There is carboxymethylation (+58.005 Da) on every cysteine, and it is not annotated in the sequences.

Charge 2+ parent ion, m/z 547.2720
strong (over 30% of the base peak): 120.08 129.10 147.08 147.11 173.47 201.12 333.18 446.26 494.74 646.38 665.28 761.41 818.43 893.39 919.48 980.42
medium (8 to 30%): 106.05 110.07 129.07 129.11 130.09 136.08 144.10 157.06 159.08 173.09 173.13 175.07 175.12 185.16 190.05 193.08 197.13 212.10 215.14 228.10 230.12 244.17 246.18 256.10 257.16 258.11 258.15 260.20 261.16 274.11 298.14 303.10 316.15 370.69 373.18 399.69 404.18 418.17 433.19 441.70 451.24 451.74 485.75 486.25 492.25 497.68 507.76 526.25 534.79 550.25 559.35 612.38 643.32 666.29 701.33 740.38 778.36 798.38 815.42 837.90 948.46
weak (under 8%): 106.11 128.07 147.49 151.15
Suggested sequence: SSTGN[Deamidated]SILGEK
P(correct): 0.99
Modifications: deamidation on N5 | Calculated mass: 1092.5299 Da | Matched intensity: 39% | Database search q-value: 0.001 | Protein: GTPase IMAP family member 4 (Gimap4, Q99JY3) | Residues: 44-54 | Observed mass: 1092.529 Da | Order not shown by the fragments: G9-E10
Annotated peaks:
147.11 → y1
333.18 → y3
446.26 → y4
559.35 → y5
646.38 → y6
761.41 → y7
818.43 → y8
919.48 → y9
175.07 → b2
129.10 → y1-H2O
130.09 → y1-NH3
258.15 → y2-H2O
316.15 → y3-NH3
451.24 → y9-H2O^2+
157.06 → b2-H2O
258.11 → b3-H2O
147.08 → a2
256.10 → internal TGN[Deamidated]-H2O
274.11 → internal TGN[Deamidated]

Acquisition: Material from Mus musculus was analysed. Experimental condition: material: CD4+ T cells. Digested with trypsin. Acquired on Orbitrap Fusion.